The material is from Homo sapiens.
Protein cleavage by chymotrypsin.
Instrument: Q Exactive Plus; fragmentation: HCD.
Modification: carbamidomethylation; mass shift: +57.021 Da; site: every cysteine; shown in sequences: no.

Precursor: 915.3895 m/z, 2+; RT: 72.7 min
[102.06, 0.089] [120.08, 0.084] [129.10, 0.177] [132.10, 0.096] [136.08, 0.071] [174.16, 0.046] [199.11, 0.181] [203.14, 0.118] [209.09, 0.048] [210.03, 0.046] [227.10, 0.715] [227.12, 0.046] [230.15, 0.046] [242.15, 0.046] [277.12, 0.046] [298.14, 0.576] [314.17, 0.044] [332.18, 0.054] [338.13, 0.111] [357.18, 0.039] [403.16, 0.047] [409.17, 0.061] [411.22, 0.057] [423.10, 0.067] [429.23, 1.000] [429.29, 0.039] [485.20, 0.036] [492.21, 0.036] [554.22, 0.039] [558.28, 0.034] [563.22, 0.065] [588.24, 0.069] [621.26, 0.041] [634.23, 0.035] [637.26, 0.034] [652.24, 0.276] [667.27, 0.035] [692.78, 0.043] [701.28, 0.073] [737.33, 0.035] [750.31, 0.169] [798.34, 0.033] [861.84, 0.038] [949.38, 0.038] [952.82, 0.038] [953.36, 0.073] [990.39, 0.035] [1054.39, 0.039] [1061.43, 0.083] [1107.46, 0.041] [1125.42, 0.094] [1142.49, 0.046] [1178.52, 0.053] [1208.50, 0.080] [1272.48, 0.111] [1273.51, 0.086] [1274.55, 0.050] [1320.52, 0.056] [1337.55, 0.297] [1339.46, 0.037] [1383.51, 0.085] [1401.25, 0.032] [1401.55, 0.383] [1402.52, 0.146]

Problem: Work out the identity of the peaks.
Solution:
132.10 → y1
203.14 → y2
332.18 → y3
429.23 → y4
558.28 → y5
230.15 → b2
652.24 → b5
953.36 → b8
1054.39 → b9
1125.42 → b10
563.22 → b10²⁺
1401.55 → b12
701.28 → b12²⁺
314.17 → y3-H2O
411.22 → y4-H2O
588.24 → b5-CH4SO
634.23 → b5-H2O
1061.43 → b10-CH4SO
554.22 → b10-H2O²⁺
1208.50 → b11-CH4SO
1337.55 → b12-CH4SO
298.14 → int(PEA)
403.16 → int(PGM(ox)T)
423.10 → int(M(ox)CD)
102.06 → imm(E)
120.08 → imm(F)

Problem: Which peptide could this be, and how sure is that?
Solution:
- TKM(ox)CDPGM(ox)TAFEPEAL (prob. 0.98)

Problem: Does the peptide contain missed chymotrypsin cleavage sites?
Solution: After F11; 1 in total.